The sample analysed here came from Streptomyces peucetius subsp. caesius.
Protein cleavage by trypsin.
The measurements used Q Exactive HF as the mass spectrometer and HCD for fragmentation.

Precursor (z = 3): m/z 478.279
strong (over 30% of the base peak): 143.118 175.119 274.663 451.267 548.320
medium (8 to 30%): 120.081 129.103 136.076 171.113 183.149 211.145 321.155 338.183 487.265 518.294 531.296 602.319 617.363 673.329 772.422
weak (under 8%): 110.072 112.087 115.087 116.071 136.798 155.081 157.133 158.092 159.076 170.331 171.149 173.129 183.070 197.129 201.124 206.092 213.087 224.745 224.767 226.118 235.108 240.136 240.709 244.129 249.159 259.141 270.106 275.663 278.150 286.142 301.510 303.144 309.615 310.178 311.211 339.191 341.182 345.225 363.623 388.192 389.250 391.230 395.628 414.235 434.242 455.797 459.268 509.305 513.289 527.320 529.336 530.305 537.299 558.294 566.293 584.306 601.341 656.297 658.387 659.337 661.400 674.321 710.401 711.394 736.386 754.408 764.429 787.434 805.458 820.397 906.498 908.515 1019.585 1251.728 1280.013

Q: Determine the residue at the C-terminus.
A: That is arginine (R).

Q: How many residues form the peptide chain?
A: Length: 13 residues.

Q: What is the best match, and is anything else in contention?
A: AVDKITGSLPLYR [0.99]

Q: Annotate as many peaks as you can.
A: 548.320: y4; 143.118: a2; 451.267: y3; 175.119: y1; 274.663: y4++; 338.183: y2; 183.149: int(LP-CO); 171.113: b2; 772.422: b8; 211.145: int(LP); 136.076: imm Y; 321.155: y2-NH3; 531.296: y4-NH3; 158.092: y1-NH3; 244.129: int(DK); 906.498: y8; 754.408: b8-H2O; 286.142: b3; 527.320: b5; 805.458: y7; 159.076: int(TG); 112.087: imm R-NH3; 414.235: b4; 173.129: int(SL-CO); 434.242: y3-NH3; 1019.585: y9; 201.124: int(SL); 509.305: b5-H2O; 661.400: y5

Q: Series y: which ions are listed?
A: y1, y2, y3, y4, y5, y7, y8 and y9.

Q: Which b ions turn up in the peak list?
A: b2, b3, b4, b5 and b8.

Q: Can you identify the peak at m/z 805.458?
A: mz=805.458; ion=y7; description=the last 7 residues (GSLPLYR), charge 1+